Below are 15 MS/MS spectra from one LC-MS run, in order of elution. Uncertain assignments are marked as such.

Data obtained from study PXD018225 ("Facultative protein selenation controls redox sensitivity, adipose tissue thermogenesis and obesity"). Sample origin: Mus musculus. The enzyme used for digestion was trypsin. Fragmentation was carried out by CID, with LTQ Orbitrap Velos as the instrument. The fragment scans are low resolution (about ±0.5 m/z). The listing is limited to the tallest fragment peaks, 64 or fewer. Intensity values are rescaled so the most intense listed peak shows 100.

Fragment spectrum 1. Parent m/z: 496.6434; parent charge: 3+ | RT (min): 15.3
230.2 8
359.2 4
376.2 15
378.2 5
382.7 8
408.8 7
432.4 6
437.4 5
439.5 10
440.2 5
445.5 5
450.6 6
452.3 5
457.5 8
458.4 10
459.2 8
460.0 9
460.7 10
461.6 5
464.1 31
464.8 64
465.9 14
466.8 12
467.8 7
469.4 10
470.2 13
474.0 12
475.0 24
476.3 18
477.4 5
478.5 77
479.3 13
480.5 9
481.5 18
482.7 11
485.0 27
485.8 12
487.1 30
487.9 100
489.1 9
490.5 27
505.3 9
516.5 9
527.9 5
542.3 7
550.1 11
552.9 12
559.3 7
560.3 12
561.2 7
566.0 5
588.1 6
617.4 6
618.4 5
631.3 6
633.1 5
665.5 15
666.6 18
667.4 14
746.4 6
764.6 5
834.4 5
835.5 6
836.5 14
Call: unassigned
Observed mass: 1486.908 Da

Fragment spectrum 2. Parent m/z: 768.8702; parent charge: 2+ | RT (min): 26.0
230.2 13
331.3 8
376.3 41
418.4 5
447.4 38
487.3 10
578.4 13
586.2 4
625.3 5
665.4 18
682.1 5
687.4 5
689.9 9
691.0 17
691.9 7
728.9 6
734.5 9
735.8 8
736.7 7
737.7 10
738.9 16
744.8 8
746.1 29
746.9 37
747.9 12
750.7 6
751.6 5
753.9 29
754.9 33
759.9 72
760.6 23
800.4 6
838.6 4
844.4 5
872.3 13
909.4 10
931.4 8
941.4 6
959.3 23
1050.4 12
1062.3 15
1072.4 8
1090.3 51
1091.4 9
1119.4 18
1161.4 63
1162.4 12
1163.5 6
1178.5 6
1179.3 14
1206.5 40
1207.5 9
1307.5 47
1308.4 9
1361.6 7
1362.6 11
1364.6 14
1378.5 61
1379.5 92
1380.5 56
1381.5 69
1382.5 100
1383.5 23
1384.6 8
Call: no reliable match
Observed mass: 1535.726 Da

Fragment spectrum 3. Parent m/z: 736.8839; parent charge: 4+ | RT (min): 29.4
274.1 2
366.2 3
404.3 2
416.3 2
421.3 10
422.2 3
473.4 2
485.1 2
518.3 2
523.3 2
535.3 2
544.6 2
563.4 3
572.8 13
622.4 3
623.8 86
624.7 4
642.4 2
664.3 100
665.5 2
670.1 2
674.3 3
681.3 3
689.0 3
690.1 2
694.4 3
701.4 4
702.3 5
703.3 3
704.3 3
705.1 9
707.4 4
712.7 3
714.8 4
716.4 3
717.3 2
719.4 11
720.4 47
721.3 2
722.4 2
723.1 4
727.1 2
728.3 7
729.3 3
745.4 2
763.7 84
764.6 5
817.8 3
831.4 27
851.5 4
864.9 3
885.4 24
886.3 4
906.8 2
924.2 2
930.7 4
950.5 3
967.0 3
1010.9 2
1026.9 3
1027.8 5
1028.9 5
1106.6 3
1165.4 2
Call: unidentified
Observed mass: 2943.506 Da

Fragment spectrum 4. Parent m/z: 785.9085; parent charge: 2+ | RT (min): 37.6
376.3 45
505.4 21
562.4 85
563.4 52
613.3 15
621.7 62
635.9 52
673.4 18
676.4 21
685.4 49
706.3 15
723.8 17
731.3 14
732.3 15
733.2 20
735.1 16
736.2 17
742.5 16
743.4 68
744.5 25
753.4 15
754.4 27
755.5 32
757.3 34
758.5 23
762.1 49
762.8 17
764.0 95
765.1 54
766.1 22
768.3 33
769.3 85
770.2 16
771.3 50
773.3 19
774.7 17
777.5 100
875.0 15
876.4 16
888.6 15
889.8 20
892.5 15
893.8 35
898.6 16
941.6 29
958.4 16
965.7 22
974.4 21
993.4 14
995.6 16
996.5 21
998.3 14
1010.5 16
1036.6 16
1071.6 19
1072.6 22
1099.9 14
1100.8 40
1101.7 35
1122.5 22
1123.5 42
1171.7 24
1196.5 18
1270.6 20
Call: no peptide assigned
Observed mass: 1569.802 Da

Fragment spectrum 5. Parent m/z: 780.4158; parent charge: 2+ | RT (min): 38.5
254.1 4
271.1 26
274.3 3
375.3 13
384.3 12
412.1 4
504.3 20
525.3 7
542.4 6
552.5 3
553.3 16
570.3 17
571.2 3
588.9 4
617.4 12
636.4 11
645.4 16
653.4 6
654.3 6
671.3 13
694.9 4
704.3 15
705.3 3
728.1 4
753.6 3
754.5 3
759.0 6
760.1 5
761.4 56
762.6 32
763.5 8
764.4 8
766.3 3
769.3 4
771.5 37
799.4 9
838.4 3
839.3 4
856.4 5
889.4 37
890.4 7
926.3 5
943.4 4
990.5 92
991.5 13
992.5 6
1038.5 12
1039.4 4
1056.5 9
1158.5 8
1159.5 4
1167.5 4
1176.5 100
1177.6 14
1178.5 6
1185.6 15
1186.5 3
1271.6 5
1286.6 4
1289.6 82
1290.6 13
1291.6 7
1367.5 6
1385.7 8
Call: no confident match
Observed mass: 1558.817 Da

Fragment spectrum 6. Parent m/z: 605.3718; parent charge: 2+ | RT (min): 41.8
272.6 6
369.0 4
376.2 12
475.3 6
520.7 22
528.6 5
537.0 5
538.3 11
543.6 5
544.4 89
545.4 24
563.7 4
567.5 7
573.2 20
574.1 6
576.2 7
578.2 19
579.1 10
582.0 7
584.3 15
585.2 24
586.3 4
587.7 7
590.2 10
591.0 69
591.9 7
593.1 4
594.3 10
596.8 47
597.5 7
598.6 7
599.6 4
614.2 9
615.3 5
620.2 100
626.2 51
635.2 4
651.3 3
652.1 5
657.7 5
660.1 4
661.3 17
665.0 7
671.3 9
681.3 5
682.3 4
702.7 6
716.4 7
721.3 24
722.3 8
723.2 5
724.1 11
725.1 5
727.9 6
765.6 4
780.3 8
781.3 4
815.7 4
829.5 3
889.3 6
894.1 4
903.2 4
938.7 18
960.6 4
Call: not identified
Observed mass: 1208.729 Da

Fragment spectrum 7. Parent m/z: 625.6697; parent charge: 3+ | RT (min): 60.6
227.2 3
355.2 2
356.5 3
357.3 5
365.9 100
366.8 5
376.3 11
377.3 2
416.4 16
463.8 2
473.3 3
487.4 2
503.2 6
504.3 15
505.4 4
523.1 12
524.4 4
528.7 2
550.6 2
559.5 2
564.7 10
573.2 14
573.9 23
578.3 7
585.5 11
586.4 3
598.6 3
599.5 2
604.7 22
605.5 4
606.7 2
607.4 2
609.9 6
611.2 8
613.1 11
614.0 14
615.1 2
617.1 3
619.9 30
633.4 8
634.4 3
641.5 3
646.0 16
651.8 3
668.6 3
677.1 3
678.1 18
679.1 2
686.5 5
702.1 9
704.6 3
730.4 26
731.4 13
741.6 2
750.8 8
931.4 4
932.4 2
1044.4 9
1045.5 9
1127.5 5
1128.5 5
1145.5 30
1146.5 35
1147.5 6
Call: no reliable match
Observed mass: 1873.987 Da

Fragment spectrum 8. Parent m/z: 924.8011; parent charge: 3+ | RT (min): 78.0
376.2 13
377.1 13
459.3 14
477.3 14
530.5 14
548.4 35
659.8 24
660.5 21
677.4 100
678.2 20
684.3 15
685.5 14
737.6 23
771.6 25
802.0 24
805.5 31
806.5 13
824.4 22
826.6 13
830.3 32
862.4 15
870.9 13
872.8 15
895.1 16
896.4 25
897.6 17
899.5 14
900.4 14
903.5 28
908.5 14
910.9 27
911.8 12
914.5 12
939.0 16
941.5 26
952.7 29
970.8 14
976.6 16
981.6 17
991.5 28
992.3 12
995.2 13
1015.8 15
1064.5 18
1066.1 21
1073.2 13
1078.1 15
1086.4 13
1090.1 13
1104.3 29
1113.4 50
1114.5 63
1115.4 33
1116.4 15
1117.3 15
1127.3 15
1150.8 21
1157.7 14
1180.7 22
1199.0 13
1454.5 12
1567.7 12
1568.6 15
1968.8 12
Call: not identified
Observed mass: 2771.381 Da

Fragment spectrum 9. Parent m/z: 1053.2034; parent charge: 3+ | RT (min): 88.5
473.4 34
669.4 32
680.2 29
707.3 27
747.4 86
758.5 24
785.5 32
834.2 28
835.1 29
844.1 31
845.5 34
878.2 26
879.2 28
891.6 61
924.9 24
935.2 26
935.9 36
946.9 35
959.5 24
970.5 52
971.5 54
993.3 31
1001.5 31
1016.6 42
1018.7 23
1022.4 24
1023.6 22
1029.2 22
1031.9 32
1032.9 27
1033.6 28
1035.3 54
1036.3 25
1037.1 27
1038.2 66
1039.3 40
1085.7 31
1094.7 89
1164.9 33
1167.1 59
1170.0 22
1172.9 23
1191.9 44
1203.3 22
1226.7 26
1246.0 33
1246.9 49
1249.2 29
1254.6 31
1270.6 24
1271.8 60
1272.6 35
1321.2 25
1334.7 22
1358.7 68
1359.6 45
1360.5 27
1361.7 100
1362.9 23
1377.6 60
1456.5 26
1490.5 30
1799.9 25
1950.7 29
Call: [+229.1629]-SIQNIPEGTETGETIPALQEIGSMQER, probability 60%; else something unlisted, probability 40%
Observed mass: 3156.588 Da
Annotation: 1358.7 is y(12) | 891.6 is b(15)-H2O 2+ | 1359.6 is y(12) isotope | 785.5 is b(5) | 1254.6 is b(22) 2+ | 844.1 is b(14) 2+ | 680.2 is y(12) 2+ | 835.1 is b(14)-H2O 2+ | 707.3 is y(6) | 1799.9 is b(15) | 1270.6 is a(10) | 1170.0 is b(20) 2+

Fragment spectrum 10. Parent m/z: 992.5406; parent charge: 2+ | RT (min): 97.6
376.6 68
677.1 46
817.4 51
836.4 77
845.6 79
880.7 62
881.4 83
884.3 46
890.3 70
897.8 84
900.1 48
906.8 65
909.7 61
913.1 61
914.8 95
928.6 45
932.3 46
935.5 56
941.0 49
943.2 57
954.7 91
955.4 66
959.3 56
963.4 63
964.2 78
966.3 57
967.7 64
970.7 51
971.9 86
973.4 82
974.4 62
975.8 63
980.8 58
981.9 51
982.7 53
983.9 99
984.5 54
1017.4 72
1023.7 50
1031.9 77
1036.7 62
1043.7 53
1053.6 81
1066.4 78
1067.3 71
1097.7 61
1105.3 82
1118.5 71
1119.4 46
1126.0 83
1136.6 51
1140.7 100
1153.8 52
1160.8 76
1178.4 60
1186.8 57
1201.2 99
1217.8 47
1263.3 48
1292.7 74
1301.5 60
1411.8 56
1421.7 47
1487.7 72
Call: no confident match
Observed mass: 1983.067 Da

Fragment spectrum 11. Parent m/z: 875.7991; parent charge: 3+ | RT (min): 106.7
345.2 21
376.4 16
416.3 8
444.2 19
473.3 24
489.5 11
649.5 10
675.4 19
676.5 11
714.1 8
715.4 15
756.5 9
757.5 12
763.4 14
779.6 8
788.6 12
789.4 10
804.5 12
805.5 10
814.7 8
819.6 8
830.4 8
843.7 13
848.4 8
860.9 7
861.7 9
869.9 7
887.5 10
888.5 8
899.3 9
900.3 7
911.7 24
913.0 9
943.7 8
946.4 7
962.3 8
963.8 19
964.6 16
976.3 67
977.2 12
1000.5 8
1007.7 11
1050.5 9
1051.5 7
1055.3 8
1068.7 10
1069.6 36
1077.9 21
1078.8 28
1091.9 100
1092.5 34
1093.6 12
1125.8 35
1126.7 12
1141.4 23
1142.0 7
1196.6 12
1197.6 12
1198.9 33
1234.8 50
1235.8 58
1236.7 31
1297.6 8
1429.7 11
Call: none found
Observed mass: 2624.375 Da

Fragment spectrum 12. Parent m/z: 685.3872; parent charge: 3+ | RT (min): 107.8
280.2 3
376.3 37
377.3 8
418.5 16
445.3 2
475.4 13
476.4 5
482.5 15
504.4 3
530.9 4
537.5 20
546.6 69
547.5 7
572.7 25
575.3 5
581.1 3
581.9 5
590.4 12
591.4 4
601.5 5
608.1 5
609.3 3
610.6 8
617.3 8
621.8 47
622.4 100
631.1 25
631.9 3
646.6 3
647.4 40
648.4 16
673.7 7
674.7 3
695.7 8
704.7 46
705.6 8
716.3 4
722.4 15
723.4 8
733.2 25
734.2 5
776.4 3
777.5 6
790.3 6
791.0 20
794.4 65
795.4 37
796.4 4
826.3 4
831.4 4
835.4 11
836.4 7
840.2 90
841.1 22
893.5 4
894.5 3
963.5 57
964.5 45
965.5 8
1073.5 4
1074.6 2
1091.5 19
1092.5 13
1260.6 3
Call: unknown
Observed mass: 2053.140 Da

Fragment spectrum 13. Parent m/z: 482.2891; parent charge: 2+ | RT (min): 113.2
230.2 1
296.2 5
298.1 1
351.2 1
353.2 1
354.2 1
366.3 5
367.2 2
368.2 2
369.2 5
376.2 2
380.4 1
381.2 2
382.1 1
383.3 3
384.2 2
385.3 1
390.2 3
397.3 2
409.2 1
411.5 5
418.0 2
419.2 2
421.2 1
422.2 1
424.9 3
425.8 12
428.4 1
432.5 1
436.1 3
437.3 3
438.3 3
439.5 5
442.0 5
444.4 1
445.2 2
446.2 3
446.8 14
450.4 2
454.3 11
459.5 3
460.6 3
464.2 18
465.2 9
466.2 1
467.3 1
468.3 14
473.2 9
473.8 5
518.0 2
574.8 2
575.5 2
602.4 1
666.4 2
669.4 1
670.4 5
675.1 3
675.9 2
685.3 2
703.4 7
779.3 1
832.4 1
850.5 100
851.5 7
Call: unknown
Observed mass: 962.564 Da

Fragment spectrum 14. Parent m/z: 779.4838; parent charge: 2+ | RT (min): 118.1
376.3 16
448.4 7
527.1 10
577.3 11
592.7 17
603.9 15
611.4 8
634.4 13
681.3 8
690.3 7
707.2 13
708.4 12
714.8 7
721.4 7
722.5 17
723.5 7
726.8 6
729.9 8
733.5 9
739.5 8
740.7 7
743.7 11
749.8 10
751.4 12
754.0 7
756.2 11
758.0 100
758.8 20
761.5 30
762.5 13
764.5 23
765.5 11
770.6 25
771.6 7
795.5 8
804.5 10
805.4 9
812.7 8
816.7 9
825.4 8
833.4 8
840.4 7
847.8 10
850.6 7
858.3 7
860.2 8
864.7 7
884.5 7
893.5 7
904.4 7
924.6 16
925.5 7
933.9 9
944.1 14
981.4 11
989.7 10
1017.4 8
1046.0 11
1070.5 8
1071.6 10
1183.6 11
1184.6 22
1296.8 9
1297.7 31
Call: [+229.1629]-FILGAHSINK[+229.1629], probability 25%; else [+229.1629]-QPRIAALSDK[+229.1629] selected as M+1, probability 10%; else something unlisted, probability 65%
Observed mass: 1556.953 Da
Annotation, assuming the first: 603.9 is y(3) or b(3)

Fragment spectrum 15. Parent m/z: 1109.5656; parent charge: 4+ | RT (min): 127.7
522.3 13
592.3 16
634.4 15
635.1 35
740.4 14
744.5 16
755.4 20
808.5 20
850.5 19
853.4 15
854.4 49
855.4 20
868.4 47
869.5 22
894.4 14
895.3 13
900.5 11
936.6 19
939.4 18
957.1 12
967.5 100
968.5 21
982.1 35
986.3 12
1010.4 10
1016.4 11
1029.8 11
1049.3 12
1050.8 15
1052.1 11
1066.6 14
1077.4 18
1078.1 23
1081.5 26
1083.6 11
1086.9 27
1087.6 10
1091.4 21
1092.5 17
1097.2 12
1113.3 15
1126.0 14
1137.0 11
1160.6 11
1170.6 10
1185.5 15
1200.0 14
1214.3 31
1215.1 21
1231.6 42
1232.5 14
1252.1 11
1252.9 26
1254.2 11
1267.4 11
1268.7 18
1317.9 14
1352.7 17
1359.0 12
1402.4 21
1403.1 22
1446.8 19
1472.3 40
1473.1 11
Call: no confident match
Observed mass: 4434.233 Da